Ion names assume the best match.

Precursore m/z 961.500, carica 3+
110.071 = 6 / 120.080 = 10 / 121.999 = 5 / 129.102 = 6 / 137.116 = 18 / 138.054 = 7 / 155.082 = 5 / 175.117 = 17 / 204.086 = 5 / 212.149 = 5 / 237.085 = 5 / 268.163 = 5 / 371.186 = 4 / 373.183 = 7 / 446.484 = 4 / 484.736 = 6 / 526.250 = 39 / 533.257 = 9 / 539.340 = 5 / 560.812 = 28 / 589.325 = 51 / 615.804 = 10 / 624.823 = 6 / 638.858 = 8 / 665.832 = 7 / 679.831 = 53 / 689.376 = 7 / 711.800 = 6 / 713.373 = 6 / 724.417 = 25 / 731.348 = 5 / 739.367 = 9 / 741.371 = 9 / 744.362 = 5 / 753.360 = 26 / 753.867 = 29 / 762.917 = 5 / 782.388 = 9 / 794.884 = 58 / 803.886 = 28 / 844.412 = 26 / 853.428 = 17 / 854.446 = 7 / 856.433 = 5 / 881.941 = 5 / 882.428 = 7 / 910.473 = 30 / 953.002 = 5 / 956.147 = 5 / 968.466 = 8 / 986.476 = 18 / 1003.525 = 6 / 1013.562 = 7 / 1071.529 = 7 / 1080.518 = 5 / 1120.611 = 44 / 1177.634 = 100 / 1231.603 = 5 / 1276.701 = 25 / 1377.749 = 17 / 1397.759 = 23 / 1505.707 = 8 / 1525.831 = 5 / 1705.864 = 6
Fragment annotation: y1 = 175.117, y4 = 539.340, y7 = 724.417, y9 = 910.473, y11 = 1120.611, y11²⁺ = 560.812, y12 = 1177.634, y12²⁺ = 589.325, y13 = 1276.701, y13²⁺ = 638.858, y14 = 1377.749, y14²⁺ = 689.376, y15²⁺ = 762.917, b6 = 741.371, b6²⁺ = 371.186, b9 = 986.476, b11²⁺ = 615.804, b12²⁺ = 679.831, b13 = 1505.707, b13²⁺ = 753.360, b14²⁺ = 803.886, b15 = 1705.864, b15²⁺ = 853.428, b16²⁺ = 881.941, b8-NH3 = 882.428, b9-H2O = 968.466, b9-H2O²⁺ = 484.736, b10-H2O²⁺ = 533.257, b13-H2O²⁺ = 744.362, b14-H2O²⁺ = 794.884, b15-H2O²⁺ = 844.412, b20-NH3²⁺ = 1071.529, int. GP = 155.082, int. GPL = 268.163, int. PFQ = 373.183, H immonium = 110.071, F immonium = 120.080, b13²⁺ M+1 = 753.867
Best hit: YRGQHVTGSPFQFTVGPLGEGGAHKVR
Reliability: 90%
Modified residues: none; From protein: Filamin-B (FLNB, O75369); Protein positions: 2171-2197; Protein's organism: Homo sapiens

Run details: This sample is of Homo sapiens origin. The sample: material: primary proximal tubular epithelial cells; method: SILAC spike-in (heavy reference), Q Exactive. The technique used to fragment the peptides was HCD.